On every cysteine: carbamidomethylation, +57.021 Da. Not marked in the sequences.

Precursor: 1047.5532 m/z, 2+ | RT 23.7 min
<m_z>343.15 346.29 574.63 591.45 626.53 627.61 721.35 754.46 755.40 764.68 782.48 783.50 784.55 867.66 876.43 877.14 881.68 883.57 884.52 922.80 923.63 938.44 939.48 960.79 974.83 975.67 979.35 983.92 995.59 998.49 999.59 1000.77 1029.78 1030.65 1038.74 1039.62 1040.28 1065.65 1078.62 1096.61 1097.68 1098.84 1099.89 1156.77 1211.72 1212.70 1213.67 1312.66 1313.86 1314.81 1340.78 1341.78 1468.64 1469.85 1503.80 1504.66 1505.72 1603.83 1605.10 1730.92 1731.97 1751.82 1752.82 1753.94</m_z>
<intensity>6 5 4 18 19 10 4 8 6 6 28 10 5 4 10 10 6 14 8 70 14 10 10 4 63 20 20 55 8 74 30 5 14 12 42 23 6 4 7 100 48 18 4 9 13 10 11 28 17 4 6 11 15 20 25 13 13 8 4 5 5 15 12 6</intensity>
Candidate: HIIQVYEDTGGVRPGEPVK, 99%
Mods: none
Precursor mass error: +0.6 ppm
Cleavages seen: 14 of 18
Observed mass: 2093.092 Da
Order not fixed by the main ion series: Q4-V5, P14-E16, P17-V18
Fragment assignments:
y3	343.15
y6	626.53
y7	782.48
y8	881.68
y9	938.44
y10	995.59
y11	1096.61
y12	1211.72
y13	1340.78
y14	1503.80
y16	1730.92
y17^2	922.80
y18^2	979.35
b5	591.45
b6	754.46
b7	883.57
b8	998.49
b10	1156.77
b11	1213.67
b12	1312.66
b13	1468.64
b16	1751.82
b16^2	876.43
b18^2	974.83
y11-18	1078.62
b3-18	346.29
precursor-18^2	1038.74
y7 isotope	783.50
b7 isotope	884.52
b8 isotope	999.59
y11 isotope	1097.68
y12 isotope	1212.70
b12 isotope	1313.86
y14 isotope	1504.66
y16 isotope	1731.97
b16 isotope	1752.82

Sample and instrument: Conditions of this sample: organism: bioreactor sludge microbial community; material: anaerobic bioreactor sludge; treatment: oleate (C18:1); medium: oleate; extract: SDS-PAGE gel fraction, trypsin digest; method: nanoLC-MS/MS, LTQ-Orbitrap. Enzyme: trypsin. Fragmentation by CID. The fragment scans are low resolution (about ±0.5 m/z).